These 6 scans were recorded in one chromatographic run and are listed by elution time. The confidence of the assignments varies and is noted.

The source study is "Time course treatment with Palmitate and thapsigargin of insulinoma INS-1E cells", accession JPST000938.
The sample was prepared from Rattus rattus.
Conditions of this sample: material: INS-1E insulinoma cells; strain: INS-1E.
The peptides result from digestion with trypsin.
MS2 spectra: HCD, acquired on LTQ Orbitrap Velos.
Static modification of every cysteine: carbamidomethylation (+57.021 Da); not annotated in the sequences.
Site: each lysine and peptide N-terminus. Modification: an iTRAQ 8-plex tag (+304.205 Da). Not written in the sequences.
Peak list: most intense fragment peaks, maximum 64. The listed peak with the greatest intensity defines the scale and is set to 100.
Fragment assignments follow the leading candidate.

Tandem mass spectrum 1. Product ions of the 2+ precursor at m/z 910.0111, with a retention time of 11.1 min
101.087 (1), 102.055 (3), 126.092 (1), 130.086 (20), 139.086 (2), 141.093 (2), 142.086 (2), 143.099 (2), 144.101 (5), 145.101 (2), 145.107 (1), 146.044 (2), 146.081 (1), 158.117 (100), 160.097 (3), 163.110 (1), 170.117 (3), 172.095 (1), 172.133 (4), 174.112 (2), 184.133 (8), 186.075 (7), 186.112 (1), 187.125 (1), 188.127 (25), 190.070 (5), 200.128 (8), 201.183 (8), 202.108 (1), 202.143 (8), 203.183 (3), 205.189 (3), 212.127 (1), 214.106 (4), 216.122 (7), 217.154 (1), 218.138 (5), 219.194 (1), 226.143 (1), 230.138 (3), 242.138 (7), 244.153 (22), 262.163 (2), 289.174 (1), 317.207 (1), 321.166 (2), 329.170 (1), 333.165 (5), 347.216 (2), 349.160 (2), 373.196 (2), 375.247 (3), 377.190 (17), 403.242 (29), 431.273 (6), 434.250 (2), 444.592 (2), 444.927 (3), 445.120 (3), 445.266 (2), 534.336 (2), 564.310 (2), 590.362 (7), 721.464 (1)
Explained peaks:
| m/z | ion |
|---|---|
| 434.250 | b1 +E |
| 590.362 | b2 +R |
| 102.055 | imm(E) |
Putative IDs:
1. ERMELLQIAQQR | about even

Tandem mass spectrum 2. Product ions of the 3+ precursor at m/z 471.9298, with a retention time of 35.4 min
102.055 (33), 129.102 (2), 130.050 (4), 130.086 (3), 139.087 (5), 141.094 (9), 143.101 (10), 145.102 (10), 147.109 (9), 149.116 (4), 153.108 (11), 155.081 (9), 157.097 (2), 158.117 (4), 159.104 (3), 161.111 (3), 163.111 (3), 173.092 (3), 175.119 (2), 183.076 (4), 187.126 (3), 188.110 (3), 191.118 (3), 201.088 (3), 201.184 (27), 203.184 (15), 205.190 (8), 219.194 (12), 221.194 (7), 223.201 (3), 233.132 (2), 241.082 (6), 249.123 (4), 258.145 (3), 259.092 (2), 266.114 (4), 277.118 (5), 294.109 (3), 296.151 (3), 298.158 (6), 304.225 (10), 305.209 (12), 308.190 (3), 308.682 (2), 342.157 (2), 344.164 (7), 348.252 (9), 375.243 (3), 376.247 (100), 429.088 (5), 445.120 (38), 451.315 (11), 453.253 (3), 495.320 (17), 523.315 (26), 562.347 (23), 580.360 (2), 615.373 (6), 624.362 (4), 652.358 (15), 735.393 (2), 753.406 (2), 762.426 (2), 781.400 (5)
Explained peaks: -
Putative IDs: no reliable match

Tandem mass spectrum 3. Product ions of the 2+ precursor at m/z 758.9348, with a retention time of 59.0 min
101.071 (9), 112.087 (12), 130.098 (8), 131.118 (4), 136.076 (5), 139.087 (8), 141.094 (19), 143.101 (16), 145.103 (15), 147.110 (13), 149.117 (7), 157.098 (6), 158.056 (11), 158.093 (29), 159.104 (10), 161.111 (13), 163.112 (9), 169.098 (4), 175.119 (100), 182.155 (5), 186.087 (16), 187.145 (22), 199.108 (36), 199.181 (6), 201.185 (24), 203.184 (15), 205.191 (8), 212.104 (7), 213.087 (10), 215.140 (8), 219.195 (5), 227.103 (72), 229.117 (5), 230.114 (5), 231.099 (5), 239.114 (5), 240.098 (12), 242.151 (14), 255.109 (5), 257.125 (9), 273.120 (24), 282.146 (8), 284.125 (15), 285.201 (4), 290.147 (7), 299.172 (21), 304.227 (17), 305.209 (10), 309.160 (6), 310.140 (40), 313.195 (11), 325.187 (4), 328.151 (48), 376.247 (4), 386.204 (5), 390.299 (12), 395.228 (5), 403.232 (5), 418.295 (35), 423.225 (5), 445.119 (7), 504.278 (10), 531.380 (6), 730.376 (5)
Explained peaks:
| m/z | ion |
|---|---|
| 175.119 | y1 +R |
| 290.147 | y2 +D |
| 403.232 | y3 +L |
| 504.278 | y4 +T |
| 730.376 | y6 +PE |
| 418.295 | b1 +I |
| 531.380 | b2 +L |
| 158.093 | y1-NH3 |
| 273.120 | y2-NH3 |
| 386.204 | y3-NH3 |
| 390.299 | a1 |
| 257.125 | internal QGA |
| 299.172 | internal LQG |
| 310.140 | internal PET-H2O |
| 328.151 | internal PET |
| 101.071 | imm(Q) |
| 112.087 | imm(R-NH3) |
| 305.209 | whole tag |
Putative IDs:
1. ILQGAPETLDR | almost certain
Modified residues: only the fixed ones | Explained intensity: 43% | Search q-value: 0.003

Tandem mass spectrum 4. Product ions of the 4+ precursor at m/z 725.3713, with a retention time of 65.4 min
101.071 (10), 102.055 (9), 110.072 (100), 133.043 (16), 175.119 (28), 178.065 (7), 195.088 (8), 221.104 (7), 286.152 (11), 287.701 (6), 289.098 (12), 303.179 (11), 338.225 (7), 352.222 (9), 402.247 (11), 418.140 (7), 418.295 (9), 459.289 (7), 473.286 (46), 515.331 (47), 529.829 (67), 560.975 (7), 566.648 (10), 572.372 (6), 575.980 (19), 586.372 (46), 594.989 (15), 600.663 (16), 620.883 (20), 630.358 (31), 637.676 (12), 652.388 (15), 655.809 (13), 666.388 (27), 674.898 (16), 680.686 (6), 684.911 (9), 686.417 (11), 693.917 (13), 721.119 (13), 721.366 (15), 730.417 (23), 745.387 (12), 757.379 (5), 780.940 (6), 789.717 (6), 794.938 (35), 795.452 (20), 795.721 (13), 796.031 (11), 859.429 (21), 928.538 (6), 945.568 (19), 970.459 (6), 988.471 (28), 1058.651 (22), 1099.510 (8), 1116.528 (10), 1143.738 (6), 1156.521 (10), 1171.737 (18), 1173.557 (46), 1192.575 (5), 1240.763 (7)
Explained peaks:
| m/z | ion |
|---|---|
| 175.119 | y1 +R |
| 303.179 | y2 +Q |
| 402.247 | y3 +V |
| 515.331 | y4 +L |
| 630.358 | y5 +D |
| 745.387 | y6 +D |
| 859.429 | y7 +N |
| 988.471 | y8 +E |
| 1116.528 | y9 +Q |
| 1173.557 | y10 +G |
| 655.809 | y11^2 +H |
| 418.295 | b1 +L |
| 287.701 | b2^2 +R |
| 352.222 | b3^2 +E |
| 945.568 | b5 +IE |
| 473.286 | b5^2 |
| 1058.651 | b6 +L |
| 529.829 | b6^2 |
| 1171.737 | b7 +L |
| 586.372 | b7^2 |
| 666.388 | b8^2 +C |
| 730.417 | b9^2 +Q |
| 794.938 | b10^2 +E |
| 575.980 | b11^3 +H |
| 594.989 | b12^3 +G |
| 637.676 | b13^3 +Q |
| 680.686 | b14^3 +E |
| 1192.575 | b17^2 +NDD |
| 286.152 | y2-NH3 |
| 970.459 | y8-H2O |
| 1099.510 | y9-NH3 |
| 1156.521 | y10-NH3 |
| 686.417 | b3-NH3 |
| 928.538 | b5-NH3 |
| 1143.738 | a7 |
| 721.119 | prec-NH3^4 |
| 195.088 | internal HG |
| 289.098 | internal CQ |
| 418.140 | internal CQE |
| 101.071 | imm(Q) |
| 102.055 | imm(E) |
| 110.072 | imm(H) |
| 133.043 | imm(C(cam)) |
| 721.366 | prec-NH3^4 isotope |
| 795.452 | b10^2 isotope |
Putative IDs:
1. LREIELLCQEHGQENDDLVQR | almost certain
Modified residues: only the fixed ones | Explained intensity: 83% | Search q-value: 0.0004

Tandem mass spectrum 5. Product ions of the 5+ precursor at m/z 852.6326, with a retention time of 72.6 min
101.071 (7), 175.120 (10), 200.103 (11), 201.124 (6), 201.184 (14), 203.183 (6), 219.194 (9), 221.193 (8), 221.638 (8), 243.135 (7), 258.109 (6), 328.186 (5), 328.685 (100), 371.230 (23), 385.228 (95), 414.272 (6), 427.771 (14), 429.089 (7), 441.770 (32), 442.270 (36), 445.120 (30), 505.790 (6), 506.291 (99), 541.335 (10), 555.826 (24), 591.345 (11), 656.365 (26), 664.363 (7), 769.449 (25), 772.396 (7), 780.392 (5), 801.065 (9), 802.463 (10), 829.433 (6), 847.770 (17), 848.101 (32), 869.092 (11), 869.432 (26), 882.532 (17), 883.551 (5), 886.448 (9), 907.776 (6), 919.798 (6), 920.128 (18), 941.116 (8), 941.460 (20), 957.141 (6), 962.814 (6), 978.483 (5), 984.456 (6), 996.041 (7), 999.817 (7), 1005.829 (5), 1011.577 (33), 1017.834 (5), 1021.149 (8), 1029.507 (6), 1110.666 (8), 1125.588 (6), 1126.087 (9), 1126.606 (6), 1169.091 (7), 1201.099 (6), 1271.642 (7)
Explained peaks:
| m/z | ion |
|---|---|
| 175.120 | y1 +R |
| 802.463 | y7 |
| 1201.099 | y18^2 |
| 801.065 | y18^3 |
| 869.092 | y20^3 +GF |
| 941.116 | y22^3 +TD |
| 442.270 | b1 +H |
| 221.638 | b1^2 |
| 541.335 | b2 +V |
| 656.365 | b3 +D |
| 328.685 | b3^2 |
| 769.449 | b4 +L |
| 385.228 | b4^2 |
| 882.532 | b5 +L |
| 441.770 | b5^2 |
| 1011.577 | b6 +E |
| 506.291 | b6^2 |
| 555.826 | b7^2 +V |
| 591.345 | b8^2 +A |
| 1169.091 | y18-CH4SO^2 |
| 414.272 | a1 |
| 200.103 | internal AQ |
| 243.135 | internal LE |
| 258.109 | internal QE |
| 328.186 | internal VDL |
| 101.071 | imm(Q) |
| 869.432 | y20^3 isotope |
| 941.460 | y22^3 isotope |
Putative IDs:
1. HVDLLEVAQETDGFSGSDLKEM[+15.9949]CRDAALLCVR | highly likely
Modified residues: oxidation on M22 | Explained intensity: 66% | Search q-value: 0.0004

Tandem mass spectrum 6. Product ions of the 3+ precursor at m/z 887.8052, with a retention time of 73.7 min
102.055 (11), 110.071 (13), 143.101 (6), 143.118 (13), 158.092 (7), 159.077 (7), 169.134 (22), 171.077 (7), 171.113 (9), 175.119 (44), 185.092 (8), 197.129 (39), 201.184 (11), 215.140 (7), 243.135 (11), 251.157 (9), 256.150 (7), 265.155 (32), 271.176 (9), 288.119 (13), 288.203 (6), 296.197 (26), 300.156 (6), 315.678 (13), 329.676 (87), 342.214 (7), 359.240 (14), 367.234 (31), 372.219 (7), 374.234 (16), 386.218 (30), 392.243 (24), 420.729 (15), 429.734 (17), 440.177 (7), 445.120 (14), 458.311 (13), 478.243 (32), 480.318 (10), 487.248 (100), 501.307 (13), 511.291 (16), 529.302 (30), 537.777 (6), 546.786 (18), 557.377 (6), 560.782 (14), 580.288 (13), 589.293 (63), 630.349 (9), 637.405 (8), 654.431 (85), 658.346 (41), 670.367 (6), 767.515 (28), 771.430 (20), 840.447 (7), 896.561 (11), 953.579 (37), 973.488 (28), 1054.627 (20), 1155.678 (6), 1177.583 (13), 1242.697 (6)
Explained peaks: -
Putative IDs: unassigned